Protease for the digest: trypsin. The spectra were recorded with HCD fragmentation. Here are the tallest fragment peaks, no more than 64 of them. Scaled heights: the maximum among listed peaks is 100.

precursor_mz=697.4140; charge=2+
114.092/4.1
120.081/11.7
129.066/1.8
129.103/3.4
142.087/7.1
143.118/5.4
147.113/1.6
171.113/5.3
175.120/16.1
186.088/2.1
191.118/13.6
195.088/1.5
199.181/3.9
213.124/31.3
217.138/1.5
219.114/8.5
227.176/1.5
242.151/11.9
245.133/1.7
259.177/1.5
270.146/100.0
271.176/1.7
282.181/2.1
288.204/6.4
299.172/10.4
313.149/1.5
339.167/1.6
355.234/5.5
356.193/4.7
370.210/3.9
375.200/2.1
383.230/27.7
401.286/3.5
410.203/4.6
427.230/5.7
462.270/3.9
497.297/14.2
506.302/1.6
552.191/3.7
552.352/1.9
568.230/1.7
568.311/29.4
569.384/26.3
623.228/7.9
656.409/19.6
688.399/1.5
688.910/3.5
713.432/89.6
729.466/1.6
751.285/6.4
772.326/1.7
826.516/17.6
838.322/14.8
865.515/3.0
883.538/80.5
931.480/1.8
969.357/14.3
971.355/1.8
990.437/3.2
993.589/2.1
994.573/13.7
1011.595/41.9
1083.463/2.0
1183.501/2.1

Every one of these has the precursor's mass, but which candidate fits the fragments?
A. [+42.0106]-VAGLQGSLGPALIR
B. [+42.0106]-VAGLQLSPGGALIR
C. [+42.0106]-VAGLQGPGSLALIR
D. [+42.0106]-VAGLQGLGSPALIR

Option D, [+42.0106]-VAGLQGLGSPALIR.

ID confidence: 99%
What each peak is:
* 114.092 = a1
* 129.066 = AG internal
* 142.087 = b1
* 143.118 = GL-CO internal
* 171.113 = GL internal
* 175.120 = y1
* 186.088 = QG internal
* 199.181 = LI-CO internal
* 213.124 = b2
* 227.176 = LI internal
* 242.151 = a3
* 270.146 = b3
* 271.176 = y2-NH3
* 282.181 = PAL internal
* 288.204 = y2
* 299.172 = GLQ internal
* 313.149 = GSPA internal
* 355.234 = a4
* 356.193 = GLQG internal
* 370.210 = AGLQ internal
* 383.230 = b4
* 401.286 = y3
* 497.297 = y10-H2O++
* 506.302 = y10++
* 552.352 = y5-NH3
* 568.311 = b6
* 569.384 = y5
* 656.409 = y6
* 713.432 = y7
* 826.516 = y8
* 883.538 = y9
* 993.589 = y10-H2O
* 994.573 = y10-NH3
* 1011.595 = y10